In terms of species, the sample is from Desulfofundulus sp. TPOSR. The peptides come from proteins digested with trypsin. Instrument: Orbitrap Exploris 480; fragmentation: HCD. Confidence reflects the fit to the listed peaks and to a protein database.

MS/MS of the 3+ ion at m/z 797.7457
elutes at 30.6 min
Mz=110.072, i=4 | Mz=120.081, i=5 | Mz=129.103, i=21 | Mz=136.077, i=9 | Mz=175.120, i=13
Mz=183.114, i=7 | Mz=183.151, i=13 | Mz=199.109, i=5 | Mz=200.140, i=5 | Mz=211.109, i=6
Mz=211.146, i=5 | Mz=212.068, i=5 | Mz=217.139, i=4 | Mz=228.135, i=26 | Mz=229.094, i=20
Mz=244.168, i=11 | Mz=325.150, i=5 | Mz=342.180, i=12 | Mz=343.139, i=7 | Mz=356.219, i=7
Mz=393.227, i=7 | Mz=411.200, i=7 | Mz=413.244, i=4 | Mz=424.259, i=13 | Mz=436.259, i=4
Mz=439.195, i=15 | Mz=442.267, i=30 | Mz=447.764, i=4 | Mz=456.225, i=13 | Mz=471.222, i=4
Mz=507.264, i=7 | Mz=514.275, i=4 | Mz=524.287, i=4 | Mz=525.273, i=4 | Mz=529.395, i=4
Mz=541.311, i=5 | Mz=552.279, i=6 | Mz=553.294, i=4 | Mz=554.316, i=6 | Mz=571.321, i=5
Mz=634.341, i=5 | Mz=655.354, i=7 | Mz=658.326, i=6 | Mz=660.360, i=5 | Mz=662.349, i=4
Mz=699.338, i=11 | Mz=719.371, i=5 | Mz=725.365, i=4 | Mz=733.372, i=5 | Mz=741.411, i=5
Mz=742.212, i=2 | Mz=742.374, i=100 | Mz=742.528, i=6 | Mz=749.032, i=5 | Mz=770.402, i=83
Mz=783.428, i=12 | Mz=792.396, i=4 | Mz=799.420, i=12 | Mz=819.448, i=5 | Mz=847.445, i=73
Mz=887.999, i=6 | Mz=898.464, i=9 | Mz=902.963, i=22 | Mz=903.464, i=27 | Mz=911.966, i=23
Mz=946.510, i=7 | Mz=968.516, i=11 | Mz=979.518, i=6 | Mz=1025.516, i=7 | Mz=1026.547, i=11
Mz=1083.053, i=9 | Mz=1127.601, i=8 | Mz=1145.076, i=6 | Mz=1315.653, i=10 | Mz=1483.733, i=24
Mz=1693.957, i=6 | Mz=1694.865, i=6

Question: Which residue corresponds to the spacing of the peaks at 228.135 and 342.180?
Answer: Peak-to-peak difference 114.045; matches asparagine (N), residue mass 114.043.

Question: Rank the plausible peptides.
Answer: INNNLEPLPAGMTKDQYVAFR
Confidence in the match: almost certain

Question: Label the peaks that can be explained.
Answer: 175.120 y1, 393.227 y3, 655.354 y5, 783.428 y6, 898.464 y7, 1026.547 y8, 1127.601 y9, 1315.653 y11, 658.326 y11^2, 1483.733 y13, 742.374 y13^2, 847.445 y15^2, 911.966 y16^2, 968.516 y17^2, 1025.516 y18^2, 228.135 b2, 342.180 b3, 456.225 b4, 733.372 y13-H2O^2, 902.963 y16-H2O^2, 903.464 y16-NH3^2, 211.109 b2-NH3, 325.150 b3-NH3, 439.195 b4-NH3, 552.279 b5-NH3, 200.140 a2, 183.151 internal PL-CO, 211.146 internal PL, 229.094 internal NN, 343.139 internal NNN, 436.259 internal PLPAG, 471.222 internal NNLE, 120.081 F immonium, 136.077 Y immonium

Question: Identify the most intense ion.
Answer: The peak at m/z 742.374 is assigned to y13^2, which represents the last 13 residues (PAGMTKDQYVAFR), charge 2+.